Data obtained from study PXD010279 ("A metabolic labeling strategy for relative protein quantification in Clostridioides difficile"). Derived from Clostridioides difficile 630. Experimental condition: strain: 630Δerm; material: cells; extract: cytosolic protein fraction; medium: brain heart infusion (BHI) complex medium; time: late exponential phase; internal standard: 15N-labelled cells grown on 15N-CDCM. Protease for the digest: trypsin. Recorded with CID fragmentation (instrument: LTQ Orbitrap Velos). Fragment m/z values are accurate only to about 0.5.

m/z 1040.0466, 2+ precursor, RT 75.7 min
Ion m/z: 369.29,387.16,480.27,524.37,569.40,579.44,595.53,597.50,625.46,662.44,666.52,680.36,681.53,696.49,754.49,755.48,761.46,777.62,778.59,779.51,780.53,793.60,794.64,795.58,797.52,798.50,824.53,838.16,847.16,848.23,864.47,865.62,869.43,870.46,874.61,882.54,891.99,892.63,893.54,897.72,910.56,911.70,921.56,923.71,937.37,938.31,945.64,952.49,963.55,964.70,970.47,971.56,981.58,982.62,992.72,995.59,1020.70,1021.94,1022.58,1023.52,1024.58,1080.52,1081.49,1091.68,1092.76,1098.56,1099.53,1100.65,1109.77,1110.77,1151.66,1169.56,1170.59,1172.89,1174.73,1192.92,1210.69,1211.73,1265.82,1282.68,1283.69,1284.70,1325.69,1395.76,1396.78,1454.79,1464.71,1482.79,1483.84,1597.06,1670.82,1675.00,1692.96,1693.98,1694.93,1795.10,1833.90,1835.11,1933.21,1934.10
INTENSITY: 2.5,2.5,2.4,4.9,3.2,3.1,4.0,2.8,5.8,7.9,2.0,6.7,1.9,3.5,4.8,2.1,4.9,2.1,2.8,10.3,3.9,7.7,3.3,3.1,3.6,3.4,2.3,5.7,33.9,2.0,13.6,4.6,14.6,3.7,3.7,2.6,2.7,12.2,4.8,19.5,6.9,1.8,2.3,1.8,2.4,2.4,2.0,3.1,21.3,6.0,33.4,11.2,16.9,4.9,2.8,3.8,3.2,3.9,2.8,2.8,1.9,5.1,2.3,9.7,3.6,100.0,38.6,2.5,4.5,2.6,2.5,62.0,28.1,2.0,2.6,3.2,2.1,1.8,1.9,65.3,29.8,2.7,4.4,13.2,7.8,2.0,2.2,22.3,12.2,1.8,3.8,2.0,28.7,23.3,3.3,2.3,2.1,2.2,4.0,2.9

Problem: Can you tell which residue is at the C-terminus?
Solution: Lysine, K.

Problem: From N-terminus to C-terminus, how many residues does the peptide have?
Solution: The peptide is 20 residues long.

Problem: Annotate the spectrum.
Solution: 524.37 is y4; 625.46 is y5 +T; 754.49 is y6 +E; 869.43 is y7 +D; 970.47 is y8 +T; 1098.56 is y10 +GA; 1169.56 is y11 +A; 1282.68 is y12 +I; 1395.76 is y13 +I; 1482.79 is y14 +S; 1692.96 is y16 +PI; 847.16 is y16++; 897.72 is y17++ +T; 387.16 is b4; 597.50 is b6 +PI; 797.52 is b8 +SI; 910.56 is b9 +I; 981.58 is b10 +A; 1109.77 is b12 +GA; 1210.69 is b13 +T; 1325.69 is b14 +D; 1454.79 is b15 +E; 1670.82 is b17 +TD; 1833.90 is b18 +Y; 952.49 is y8-H2O; 1023.52 is y9-H2O; 1080.52 is y10-H2O; 1151.66 is y11-H2O; 1464.71 is y14-H2O; 1675.00 is y16-H2O; 369.29 is b4-H2O; 579.44 is b6-H2O; 666.52 is b7-H2O; 779.51 is b8-H2O; 892.63 is b9-H2O; 963.55 is b10-H2O; 1020.70 is b11-H2O; 1091.68 is b12-H2O; 569.40 is a6; 882.54 is a9; 755.48 is y6 isotope; 870.46 is y7 isotope; 911.70 is b9 isotope; 964.70 is b10-H2O isotope; 971.56 is y8 isotope; 982.62 is b10 isotope; 1092.76 is b12-H2O isotope; 1099.53 is y10 isotope; 1110.77 is b12 isotope; 1170.59 is y11 isotope; 1211.73 is b13 isotope; 1283.69 is y12 isotope; 1396.78 is y13 isotope; 1483.84 is y14 isotope; 1693.98 is y16 isotope

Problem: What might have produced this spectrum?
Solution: VSVTPISIIAGATDETDYVK
Certainty: 99%